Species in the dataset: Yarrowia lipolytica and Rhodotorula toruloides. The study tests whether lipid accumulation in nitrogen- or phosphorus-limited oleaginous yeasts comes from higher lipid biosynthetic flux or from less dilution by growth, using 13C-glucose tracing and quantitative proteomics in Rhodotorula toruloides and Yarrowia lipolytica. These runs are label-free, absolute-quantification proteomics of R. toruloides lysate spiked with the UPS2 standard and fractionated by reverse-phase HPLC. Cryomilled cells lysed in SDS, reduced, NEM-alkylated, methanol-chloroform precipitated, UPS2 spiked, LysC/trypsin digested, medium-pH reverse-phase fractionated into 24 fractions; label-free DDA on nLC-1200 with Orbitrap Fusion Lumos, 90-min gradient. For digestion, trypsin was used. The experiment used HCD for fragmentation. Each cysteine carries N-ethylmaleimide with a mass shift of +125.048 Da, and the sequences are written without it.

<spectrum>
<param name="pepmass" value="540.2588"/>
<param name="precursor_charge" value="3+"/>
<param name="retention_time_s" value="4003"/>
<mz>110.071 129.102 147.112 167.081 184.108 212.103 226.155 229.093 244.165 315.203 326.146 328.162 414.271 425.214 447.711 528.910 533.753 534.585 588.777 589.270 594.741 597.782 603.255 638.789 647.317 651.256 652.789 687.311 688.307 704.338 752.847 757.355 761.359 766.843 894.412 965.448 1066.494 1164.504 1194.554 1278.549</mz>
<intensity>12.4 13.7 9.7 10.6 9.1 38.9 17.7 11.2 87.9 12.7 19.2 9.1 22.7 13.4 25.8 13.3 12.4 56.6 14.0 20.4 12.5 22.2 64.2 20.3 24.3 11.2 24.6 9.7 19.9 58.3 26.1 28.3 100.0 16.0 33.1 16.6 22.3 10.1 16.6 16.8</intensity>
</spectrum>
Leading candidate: PNNVQTAHCDVAPK
ID confidence: 0.99
Other possibilities: none
Elemental formula: C68H107N21O23S
Mass error: -1.5 ppm
Residues whose order the peaks leave open: C9-D10
Identified fragments: 110.071 imm(H), 129.102 y1-H2O, 147.112 y1, 184.108 a2, 212.103 b2, 226.155 y2-H2O, 229.093 int(NN), 244.165 y2, 315.203 y3, 326.146 b3, 328.162 int(NNV), 414.271 y4, 425.214 b4, 447.711 y7^2, 533.753 y9^2, 534.585 prec-NH3^3, 588.777 y10-H2O^2, 589.270 y10-NH3^2, 594.741 b10-NH3^2, 597.782 y10^2, 603.255 b10^2, 647.317 y11^2, 652.789 b11^2, 688.307 b12^2, 704.338 y12^2, 752.847 y13-NH3^2, 757.355 y6, 761.359 y13^2, 894.412 y7, 965.448 y8, 1066.494 y9, 1194.554 y10